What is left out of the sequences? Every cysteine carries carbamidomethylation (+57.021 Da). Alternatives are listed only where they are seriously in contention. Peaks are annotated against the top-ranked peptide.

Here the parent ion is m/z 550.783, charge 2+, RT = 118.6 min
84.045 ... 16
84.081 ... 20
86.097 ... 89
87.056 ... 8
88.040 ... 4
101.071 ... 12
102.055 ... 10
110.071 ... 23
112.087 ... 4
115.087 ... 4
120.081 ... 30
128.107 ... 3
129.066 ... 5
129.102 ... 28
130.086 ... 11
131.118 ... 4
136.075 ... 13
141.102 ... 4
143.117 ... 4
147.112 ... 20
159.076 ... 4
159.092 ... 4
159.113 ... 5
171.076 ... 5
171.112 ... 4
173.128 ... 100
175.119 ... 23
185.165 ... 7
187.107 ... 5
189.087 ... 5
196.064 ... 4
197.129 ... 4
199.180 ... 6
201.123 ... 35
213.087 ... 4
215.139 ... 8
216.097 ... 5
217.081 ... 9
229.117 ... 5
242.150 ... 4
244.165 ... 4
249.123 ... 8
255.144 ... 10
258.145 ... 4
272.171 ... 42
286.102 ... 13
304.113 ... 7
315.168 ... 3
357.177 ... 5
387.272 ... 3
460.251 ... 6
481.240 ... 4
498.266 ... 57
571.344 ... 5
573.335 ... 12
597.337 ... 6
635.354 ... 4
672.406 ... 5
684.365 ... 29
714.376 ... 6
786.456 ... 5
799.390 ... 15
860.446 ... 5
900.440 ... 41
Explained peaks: Imm-E-18 = 84.045 | Imm-L/I = 86.097 | Imm-D = 88.040 | Imm-E = 102.055 | Imm-R-17 = 112.087 | internal SV-28 = 159.113 | a2 = 173.128 | y1 = 175.119 | internal SV = 187.107 | internal TD-28 = 189.087 | internal VP = 197.129 | b2 = 201.123 | internal IT = 215.139 | internal TD = 217.081 | y2-17 = 255.144 | y2 = 272.171 | internal TDS-18 = 286.102 | internal TDS = 304.113 | y4-17 = 481.240 | y4 = 498.266 | y5 = 597.337 | y6 = 684.365 | y7 = 799.390 | y8 = 900.440
Peptide: SITDSVPEPR 99%
Modifications: none
Elemental formula: C46H77N13O18
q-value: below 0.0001
Source protein: Mannose-1-phosphate guanylyltransferase catalytic subunit beta (gmppb, Q6DBU5)
Measured neutral mass: 1099.551 Da
Order not fixed by the main ion series: S1-I2, P7-E8

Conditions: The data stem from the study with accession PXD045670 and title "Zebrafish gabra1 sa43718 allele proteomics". Sample source (organism): Danio rerio. Conditions of this sample: material: whole brain homogenate. Proteolysis: trypsin. The mass spectrometer used for acquisition was Q Exactive.